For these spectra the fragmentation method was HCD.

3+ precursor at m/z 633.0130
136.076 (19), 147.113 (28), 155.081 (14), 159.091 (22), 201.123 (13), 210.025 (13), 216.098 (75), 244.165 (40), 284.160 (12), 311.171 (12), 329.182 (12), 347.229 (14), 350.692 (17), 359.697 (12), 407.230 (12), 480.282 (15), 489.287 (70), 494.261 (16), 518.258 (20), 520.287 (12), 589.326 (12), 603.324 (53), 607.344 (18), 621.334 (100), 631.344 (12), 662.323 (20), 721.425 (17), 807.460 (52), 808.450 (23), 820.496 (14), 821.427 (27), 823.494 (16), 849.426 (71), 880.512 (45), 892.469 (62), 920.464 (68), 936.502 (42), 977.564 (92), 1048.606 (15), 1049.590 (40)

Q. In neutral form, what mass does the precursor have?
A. The calculation (m/z − 1.00728) × 3 returns 1896.017 Da.

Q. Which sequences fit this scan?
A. RVTYTPMAPGSYLISIK (99%)

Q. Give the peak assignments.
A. immonium Y (136.076); y1 (147.113); PG internal (155.081); VT internal (201.123); b5^2 (311.171); y3 (347.229); b6-H2O^2 (350.692); b6^2 (359.697); y9-H2O^2 (480.282); y9^2 (489.287); PGSYL internal (518.258); b4 (520.287); b5-H2O (603.324); b5 (621.334); PGSYLI internal (631.344); y15^2 (821.427); y7 (823.494); b7 (849.426); y8 (880.512); a8 (892.469); b8 (920.464); y9 (977.564); y10 (1048.606)

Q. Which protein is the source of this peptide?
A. Filamin-A (FLNA, P21333), residues 2484 to 2500.